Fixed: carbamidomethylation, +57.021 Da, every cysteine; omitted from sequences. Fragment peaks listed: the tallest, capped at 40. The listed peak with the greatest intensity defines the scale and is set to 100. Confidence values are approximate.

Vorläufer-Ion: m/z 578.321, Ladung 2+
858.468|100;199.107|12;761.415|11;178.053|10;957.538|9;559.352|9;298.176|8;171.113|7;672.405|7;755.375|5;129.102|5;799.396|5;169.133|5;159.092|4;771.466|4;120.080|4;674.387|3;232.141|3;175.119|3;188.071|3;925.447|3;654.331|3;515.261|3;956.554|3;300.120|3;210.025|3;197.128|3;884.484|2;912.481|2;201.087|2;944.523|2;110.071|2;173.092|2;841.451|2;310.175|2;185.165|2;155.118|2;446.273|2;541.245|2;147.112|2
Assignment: TPVPSDIAISR
Reliability: 0.99
Modified residues: none | Formula: C50H86N14O17 | Theoretical neutral mass: 1154.6295 Da | Bonds covered: 7 of 10 | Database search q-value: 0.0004 | Protein match: C-1-tetrahydrofolate synthase, cytoplasmic (Mthfd1, Q922D8) | Protein positions: 314-324
What each peak is:
858.468: y(8)
199.107: b(2)
761.415: y(7)
957.538: y(9)
559.352: y(5)
298.176: b(3)
171.113: a(2)
169.133: PV-CO internal
674.387: y(6)
175.119: y(1)
300.120: PSD internal
197.128: PV internal
446.273: y(4)

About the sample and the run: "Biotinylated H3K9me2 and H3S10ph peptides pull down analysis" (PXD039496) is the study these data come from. The sample was taken from Mus musculus. Experimental condition: strain: EGFP-SSC cell line; material: spermatogonial stem cell lysate; treatment: H3K9me2 peptide bait; time: 48 h differentiation co-culture; extract: biotin-streptavidin peptide pull-down, on-bead digest. The protease used was trypsin. Measurements were performed with Orbitrap Fusion Lumos as the instrument. Fragments with a clear isotope pattern were recalculated as singly charged ions.